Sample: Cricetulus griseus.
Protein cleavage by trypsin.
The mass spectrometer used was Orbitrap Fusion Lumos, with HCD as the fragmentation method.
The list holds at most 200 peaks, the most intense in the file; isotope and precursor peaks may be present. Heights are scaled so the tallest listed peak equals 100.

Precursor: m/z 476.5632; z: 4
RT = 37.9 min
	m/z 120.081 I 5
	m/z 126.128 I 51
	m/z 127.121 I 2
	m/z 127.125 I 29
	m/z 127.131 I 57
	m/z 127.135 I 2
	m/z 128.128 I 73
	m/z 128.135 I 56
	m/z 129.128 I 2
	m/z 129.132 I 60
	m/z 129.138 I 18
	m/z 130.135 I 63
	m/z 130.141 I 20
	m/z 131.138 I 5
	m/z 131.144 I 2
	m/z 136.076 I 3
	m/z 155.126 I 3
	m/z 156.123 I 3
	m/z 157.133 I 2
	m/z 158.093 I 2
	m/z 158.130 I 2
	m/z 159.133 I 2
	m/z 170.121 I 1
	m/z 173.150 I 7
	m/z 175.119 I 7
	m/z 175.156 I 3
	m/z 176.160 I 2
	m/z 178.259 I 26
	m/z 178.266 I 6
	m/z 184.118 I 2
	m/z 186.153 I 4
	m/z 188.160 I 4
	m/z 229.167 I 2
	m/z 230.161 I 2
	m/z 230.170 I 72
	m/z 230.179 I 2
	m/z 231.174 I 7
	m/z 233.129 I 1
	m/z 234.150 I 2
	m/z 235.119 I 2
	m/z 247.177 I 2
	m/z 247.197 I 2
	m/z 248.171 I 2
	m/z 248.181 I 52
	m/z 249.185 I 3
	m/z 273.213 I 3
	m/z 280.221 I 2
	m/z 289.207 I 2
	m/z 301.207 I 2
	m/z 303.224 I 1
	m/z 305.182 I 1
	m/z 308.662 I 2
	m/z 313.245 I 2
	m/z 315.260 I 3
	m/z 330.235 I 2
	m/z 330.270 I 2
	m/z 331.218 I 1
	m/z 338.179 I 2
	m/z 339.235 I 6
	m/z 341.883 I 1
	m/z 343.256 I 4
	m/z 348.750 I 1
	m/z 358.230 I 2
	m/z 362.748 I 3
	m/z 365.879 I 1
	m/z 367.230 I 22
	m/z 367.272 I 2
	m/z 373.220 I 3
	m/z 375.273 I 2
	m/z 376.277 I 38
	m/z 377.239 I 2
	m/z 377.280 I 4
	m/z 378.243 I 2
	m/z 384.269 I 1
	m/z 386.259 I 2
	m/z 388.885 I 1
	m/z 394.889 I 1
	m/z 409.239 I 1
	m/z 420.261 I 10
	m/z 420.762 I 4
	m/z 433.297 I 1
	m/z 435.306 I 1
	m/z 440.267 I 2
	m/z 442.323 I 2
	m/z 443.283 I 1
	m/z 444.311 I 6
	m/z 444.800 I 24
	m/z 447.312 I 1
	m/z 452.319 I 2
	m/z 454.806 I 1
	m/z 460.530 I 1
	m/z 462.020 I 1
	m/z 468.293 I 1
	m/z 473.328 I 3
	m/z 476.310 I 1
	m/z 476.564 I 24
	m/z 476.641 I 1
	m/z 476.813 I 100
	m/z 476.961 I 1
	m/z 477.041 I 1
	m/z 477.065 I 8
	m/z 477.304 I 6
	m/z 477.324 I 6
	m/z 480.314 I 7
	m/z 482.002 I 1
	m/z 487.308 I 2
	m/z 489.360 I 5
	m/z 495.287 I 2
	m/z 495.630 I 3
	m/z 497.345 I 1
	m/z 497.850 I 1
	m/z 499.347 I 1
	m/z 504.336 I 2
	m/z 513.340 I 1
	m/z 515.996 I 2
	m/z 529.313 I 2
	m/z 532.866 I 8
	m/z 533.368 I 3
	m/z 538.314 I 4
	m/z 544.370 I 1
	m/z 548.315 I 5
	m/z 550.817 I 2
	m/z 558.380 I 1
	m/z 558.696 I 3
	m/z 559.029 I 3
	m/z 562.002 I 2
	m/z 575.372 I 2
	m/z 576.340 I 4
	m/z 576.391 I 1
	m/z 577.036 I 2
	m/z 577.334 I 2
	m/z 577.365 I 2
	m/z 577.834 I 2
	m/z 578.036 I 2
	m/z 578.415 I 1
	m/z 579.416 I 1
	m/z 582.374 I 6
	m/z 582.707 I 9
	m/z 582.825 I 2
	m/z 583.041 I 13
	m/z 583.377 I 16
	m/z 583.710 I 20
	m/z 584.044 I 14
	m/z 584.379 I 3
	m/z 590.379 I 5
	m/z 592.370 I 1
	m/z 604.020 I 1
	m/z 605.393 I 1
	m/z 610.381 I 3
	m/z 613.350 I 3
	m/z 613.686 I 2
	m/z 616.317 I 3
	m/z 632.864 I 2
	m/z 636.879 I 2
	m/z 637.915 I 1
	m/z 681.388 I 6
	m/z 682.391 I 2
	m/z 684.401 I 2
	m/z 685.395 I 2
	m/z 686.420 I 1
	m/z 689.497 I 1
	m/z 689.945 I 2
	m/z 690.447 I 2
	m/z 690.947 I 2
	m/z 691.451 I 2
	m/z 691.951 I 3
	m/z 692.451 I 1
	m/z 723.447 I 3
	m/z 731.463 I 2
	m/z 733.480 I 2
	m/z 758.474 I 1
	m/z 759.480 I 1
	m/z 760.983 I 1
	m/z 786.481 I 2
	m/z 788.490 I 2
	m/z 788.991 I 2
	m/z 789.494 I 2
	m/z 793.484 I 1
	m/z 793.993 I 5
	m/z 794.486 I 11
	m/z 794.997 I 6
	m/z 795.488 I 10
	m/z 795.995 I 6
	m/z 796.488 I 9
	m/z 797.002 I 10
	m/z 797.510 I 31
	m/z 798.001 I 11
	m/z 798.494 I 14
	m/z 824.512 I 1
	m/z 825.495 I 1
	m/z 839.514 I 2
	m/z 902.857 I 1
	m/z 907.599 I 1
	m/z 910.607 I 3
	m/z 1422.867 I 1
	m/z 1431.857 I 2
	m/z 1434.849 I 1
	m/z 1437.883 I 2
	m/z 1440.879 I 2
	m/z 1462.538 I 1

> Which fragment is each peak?
376.277 y1; 367.272 y2++; 497.345 y4++; 532.866 y5++; 590.379 y6++; 367.230 b1; 184.118 b1++; 362.748 b2++; 839.514 b3; 420.261 b3++; 529.313 b5++; 339.235 a1; 476.564 precursor++++; 120.081 imm. F; 230.170 cleaved tag; 126.128 reporter; 127.121 reporter; 127.125 reporter; 127.131 reporter; 127.135 reporter; 128.128 reporter; 128.135 reporter; 129.128 reporter; 129.132 reporter; 129.138 reporter; 130.135 reporter; 130.141 reporter; 131.138 reporter; 131.144 reporter; 231.174 cleaved tag 13C; 377.280 y1 13C; 420.762 b3++ 13C; 497.850 y4++ 13C; 533.368 y5++ 13C

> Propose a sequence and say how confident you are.
[TMT6plex]-HK[TMT6plex]DAFLK[TMT6plex]K[TMT6plex] - 98%

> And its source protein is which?
Dihydrolipoyllysine-residue succinyltransferase component of 2-oxoglutarate dehydrogenase complex, mitochondrial (Dlst, A0A8C2MLZ6), residues 267 to 274 (shared; other genes: 2).

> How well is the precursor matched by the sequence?
The calculated m/z is 476.5629, so the error is +0.6 ppm.

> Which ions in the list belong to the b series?
b1, b2, b3 and b5.

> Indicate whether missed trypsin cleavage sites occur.
2 found, after K2 and K7.